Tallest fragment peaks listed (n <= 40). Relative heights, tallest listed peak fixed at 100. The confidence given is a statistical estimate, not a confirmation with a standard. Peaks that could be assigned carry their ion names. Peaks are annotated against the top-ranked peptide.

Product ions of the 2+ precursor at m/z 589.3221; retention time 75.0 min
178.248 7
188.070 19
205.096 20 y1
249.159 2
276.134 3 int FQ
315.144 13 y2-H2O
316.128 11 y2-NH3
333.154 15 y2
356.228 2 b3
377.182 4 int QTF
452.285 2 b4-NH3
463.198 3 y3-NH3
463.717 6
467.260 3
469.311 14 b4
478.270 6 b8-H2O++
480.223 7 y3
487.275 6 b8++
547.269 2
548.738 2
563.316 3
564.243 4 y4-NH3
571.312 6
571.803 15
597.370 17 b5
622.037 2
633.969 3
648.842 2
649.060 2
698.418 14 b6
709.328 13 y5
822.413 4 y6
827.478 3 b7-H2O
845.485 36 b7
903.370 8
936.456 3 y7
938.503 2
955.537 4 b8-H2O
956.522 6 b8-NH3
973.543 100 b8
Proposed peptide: KLNLQTFQW (very high, 99%)
Modified residues: none
Molecular formula: C56H84N14O14
Calculated monoisotopic mass: 1176.6291 Da
Precursor error: +0.4 ppm
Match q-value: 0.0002
Organism: Homo sapiens
Order taken from the database: K1-L2

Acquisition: The sample material stems from Homo sapiens. Sample details: material: CD34-enriched hematopoietic progenitor cells from mobilized blood; clinical group: benign (no hematological malignancy); extract: HLA class I peptides (W6/32 immunoaffinity); method: nano-LC-MS/MS, Orbitrap Fusion Lumos, CID, positive. A protease was not used on the sample before the peptides were measured. Fragmentation method: CID.